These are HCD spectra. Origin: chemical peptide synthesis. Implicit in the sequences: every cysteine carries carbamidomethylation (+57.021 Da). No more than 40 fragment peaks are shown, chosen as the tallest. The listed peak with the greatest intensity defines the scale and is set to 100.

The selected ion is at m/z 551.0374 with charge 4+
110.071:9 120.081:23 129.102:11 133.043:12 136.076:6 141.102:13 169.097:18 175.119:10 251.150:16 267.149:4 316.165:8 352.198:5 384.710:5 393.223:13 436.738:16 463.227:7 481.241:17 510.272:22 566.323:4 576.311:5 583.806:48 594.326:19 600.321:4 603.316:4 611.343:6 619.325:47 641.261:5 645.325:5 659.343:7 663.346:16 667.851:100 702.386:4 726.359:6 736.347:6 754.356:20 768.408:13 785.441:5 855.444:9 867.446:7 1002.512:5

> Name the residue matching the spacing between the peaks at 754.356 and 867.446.
They sit 113.090 apart, and that matches leucine or isoleucine (L/I) (residue mass 113.084).

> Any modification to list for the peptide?
No modification to report.

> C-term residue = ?
Arginine (R).

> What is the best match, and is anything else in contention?
  IHTELCLPAFFSPAGTQRR (0.98)

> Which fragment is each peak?
175.12: y1; 785.44: y7; 393.22: y7(2+); 436.74: y8(2+); 510.27: y9(2+); 583.81: y10(2+); 619.33: y11(2+); 667.85: y12(2+); 251.15: b2; 352.20: b3; 481.24: b4; 594.33: b5; 754.36: b6; 867.45: b7; 600.32: y5-NH3; 768.41: y7-NH3; 384.71: y7-NH3(2+); 855.44: y8-NH3; 1002.51: y9-NH3; 659.34: y12-NH3(2+); 463.23: b4-H2O; 576.31: b5-H2O; 736.35: b6-H2O; 726.36: a6; 141.10: int PA-CO; 169.10: int PA; 316.17: int PAF; 110.07: H immonium; 120.08: F immonium; 133.04: C(cam) immonium

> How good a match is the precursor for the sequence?
Error -0.3 ppm vs. calculated m/z 551.0376.

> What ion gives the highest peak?
m/z 667.851 corresponds to y12(2+), i.e. the last 12 residues (PAFFSPAGTQRR), charge 2+.

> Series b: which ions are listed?
b2, b3, b4, b5, b6 and b7.

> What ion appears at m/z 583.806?
mz=583.806; ion=y10(2+); description=the last 10 residues (FFSPAGTQRR), charge 2+